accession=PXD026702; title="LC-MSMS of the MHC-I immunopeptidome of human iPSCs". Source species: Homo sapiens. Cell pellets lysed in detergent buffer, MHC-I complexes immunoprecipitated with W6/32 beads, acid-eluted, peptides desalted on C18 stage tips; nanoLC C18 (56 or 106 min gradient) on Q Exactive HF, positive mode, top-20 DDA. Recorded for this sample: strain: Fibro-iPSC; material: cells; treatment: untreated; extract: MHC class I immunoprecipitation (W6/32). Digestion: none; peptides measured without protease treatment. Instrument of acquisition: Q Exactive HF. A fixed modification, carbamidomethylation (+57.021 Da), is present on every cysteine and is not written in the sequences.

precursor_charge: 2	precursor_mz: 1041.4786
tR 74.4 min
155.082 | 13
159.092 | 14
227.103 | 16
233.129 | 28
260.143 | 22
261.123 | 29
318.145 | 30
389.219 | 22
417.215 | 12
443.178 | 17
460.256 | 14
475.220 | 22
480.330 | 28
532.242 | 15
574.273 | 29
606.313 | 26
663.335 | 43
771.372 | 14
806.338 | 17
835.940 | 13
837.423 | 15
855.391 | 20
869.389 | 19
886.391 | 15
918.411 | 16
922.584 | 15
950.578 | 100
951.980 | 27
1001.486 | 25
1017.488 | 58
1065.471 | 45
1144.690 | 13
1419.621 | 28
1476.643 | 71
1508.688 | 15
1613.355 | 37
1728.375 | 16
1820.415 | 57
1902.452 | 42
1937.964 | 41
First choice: MKPAVDEM[Oxidation]FPEGAGPYVDL
Probability correct: 90%
Close rivals: n/a
Formula: C93H140N20O30S2
Intensity explained: 35%
Backbone bonds with an ion: 6 of 18
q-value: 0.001
Source protein: COP9 signalosome complex subunit 9 (COPS9, Q8WXC6)
Location: 1-19
Measured neutral mass: 2080.943 Da
Order not fixed by the main ion series: M1-K2, P3-E7, P10-A13, P15-L19
Assigned peaks:
m/z 260.14: b2+
m/z 318.15: int GPY
m/z 417.22: int GPYV
m/z 475.22: int PYVD
m/z 606.31: y5+
m/z 663.34: y6+
m/z 771.37: b7+
m/z 918.41: b8+
m/z 1017.49: y10+
m/z 1065.47: b9+
m/z 1419.62: b13+
m/z 1476.64: b14+